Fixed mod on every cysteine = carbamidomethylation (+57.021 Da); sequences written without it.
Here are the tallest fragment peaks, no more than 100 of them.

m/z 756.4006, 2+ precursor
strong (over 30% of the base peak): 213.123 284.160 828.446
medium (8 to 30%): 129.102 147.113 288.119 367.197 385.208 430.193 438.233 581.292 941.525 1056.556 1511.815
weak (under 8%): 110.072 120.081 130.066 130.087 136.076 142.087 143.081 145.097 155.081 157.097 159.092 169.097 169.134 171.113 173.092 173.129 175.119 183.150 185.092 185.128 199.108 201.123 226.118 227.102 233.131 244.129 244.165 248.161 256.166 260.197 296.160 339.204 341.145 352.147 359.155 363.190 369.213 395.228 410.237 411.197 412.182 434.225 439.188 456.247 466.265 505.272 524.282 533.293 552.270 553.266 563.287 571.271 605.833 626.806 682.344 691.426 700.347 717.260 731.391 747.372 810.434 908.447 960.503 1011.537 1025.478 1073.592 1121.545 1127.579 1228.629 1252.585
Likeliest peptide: VSDHIDQIVNMIK
Confidence: 0.90
Chemical formula: C65H110N18O21S | Error: +3.5 ppm | Matched intensity: 33% | Cleavages seen: 8 of 12 | Protein match: cysteine--tRNA ligase (LOC100837019, A0A0Q3EY75) | Position in protein: 182-194 | Organism: Brachypodium distachyon | Measured neutral mass: 1510.787 Da | Residues the ladder does not order: V1-D3, D6-I8
Explained peaks:
828.446  y7-17
129.102  y1-18
1056.556  y9-17
147.113  y1
110.072  imm(H)
130.087  y1-17
260.197  y2
960.503  y8
505.272  y4
908.447  b8
169.097  b2-18
411.197  a4
1252.585  b11
552.270  b5
1121.545  b10
439.188  b4
626.806  b11^2
605.833  y10^2
1073.592  y9
747.372  precursor-18^2

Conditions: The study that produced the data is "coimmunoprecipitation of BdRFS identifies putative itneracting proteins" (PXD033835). Organism of origin: Brachypodium distachyon. The study looks for proteins that interact with the Brachypodium distachyon Regulator of Stress and Flowering protein (BdRFS) in healthy leaf tissue. An N-terminally His-SUMO-tagged BdRFS, truncated by its first 45 residues to make it soluble, was used as bait for co-immunoprecipitation, and the eluted proteins were identified by LC-MS/MS. The sample: material: leaf; health: healthy; extract: co-immunoprecipitation eluate, in-gel trypsin digest. Digested with trypsin. Mass spectrometer used: Q Exactive HF. Fragments with a clear isotope pattern were recalculated as singly charged ions.